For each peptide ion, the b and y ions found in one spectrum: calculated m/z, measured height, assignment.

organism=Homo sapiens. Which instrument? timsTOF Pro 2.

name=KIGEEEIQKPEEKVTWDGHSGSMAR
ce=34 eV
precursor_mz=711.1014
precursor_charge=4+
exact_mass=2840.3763
mz;norm. int.;assignment
1303.585;61;y(12)
1204.516;29;y(11)
1103.469;17;y(10)
1055.573;36;b(9)
957.960;35;y(17)^2+
917.389;38;y(9)
893.912;74;y(16)^2+
802.362;21;y(8)
799.420;36;b(7)
745.341;35;y(7)
686.336;67;b(6)
608.282;90;y(6)
576.817;49;b(10)^2+
557.293;46;b(5)
552.238;35;y(10)^2+
521.250;53;y(5)
428.250;35;b(4)
401.685;100;y(8)^2+
242.186;50;b(2)
//

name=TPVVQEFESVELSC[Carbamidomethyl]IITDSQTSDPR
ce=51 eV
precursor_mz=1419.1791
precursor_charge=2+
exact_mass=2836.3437
mz;norm. int.;assignment
1592.758;100;y(14)
1245.600;17;b(11)
1119.528;24;y(10)
1116.557;46;b(10)
1006.444;19;y(9)
905.396;42;y(8)
703.337;56;y(6)
654.346;34;b(6)
525.303;34;b(5)
272.172;93;y(2)
//

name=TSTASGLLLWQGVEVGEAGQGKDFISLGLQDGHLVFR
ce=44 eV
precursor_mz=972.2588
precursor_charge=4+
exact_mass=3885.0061
mz;norm. int.;assignment
1578.317;14;y(29)^2+
1522.290;60;b(30)^2+
1521.775;30;y(28)^2+
1428.736;34;y(27)^2+
1364.706;58;y(26)^2+
1341.727;84;y(12)
1336.196;14;y(25)^2+
1286.661;55;y(24)^2+
1222.140;43;y(23)^2+
1172.606;29;y(22)^2+
1144.095;13;y(21)^2+
1141.611;14;y(10)
1084.590;14;y(9)
1079.574;36;y(20)^2+
1044.055;29;y(19)^2+
1030.557;14;b(10)
1015.545;73;y(18)^2+
971.506;40;y(8)
951.515;60;y(17)^2+
844.477;55;b(9)
843.447;57;y(7)
731.393;30;b(8)
728.420;13;y(6)
671.399;26;y(5)
671.367;32;y(12)^2+
627.851;62;y(11)^2+
618.309;100;b(7)
571.309;31;y(10)^2+
542.799;61;y(9)^2+
534.340;51;y(4)
486.257;56;y(8)^2+
448.204;74;b(5)
421.256;55;y(3)
361.172;57;b(4)
322.187;45;y(2)
290.135;57;b(3)
//

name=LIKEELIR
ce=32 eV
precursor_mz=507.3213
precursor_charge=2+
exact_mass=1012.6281
mz;norm. int.;assignment
900.551;12;y(7)
787.467;100;y(6)
659.372;70;y(5)
613.356;11;b(5)
530.330;72;y(4)
484.313;20;b(4)
401.287;36;y(3)
288.203;37;y(2)
//

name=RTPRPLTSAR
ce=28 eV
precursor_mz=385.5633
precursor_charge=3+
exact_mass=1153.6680
mz;norm. int.;assignment
644.373;43;y(6)
547.320;43;y(5)
511.310;38;b(4)
499.791;35;y(9)^2+
455.267;16;b(8)^2+
449.267;19;y(8)^2+
434.236;100;y(4)
355.209;42;b(3)
333.188;44;y(3)
258.156;27;b(2)
256.159;39;b(4)^2+
//

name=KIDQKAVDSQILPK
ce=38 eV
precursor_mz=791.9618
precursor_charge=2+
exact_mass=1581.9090
mz;norm. int.;assignment
1341.737;29;y(12)
1339.758;15;b(12)
1226.710;32;y(11)
1226.674;47;b(11)
1113.590;13;b(10)
1098.652;53;y(10)
970.557;64;y(9)
899.520;28;y(8)
898.499;73;b(8)
800.451;56;y(7)
783.472;13;b(7)
685.424;89;y(6)
684.404;13;b(6)
613.367;44;b(5)
485.272;100;b(4)
357.250;69;y(3)
357.213;28;b(3)
244.166;75;y(2)
242.186;15;b(2)
//

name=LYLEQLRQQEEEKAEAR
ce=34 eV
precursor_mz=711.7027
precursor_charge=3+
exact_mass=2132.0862
mz;norm. int.;assignment
1089.517;74;y(9)
1010.508;23;y(16)^2+
928.977;51;y(15)^2+
916.525;25;b(7)
872.435;96;y(14)^2+
832.416;25;y(7)
807.913;100;y(13)^2+
609.292;49;y(10)^2+
574.331;21;y(5)
446.236;60;y(4)
//

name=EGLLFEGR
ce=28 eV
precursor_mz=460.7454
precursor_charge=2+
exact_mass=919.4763
mz;norm. int.;assignment
791.441;18;y(7)
734.420;7;y(6)
621.336;96;y(5)
508.251;100;y(4)
361.183;37;y(3)
300.155;45;b(3)
232.140;37;y(2)
//

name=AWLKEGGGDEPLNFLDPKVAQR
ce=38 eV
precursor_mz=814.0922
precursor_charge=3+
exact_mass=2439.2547
mz;norm. int.;assignment
1397.790;10;y(12)
1300.737;8;y(11)
1187.653;17;y(10)
1092.076;9;y(20)^2+
1073.610;41;y(9)
1043.479;18;b(10)
1035.534;47;y(19)^2+
984.497;9;b(18)^2+
971.487;69;y(18)^2+
926.542;35;y(8)
914.437;36;b(9)
906.966;36;y(17)^2+
878.455;18;y(16)^2+
849.944;30;y(15)^2+
814.409;41;b(15)^2+
813.458;32;y(7)
763.920;53;y(13)^2+
757.867;46;b(14)^2+
742.388;46;b(7)
699.399;36;y(12)^2+
698.431;61;y(6)
684.333;21;b(13)^2+
628.345;40;b(5)
627.312;26;b(12)^2+
601.378;21;y(5)
594.330;17;y(10)^2+
570.770;19;b(11)^2+
537.309;83;y(9)^2+
522.243;55;b(10)^2+
499.303;50;b(4)
473.283;41;y(4)
374.215;41;y(3)
371.208;34;b(3)
349.719;64;y(6)^2+
258.124;100;b(2)
//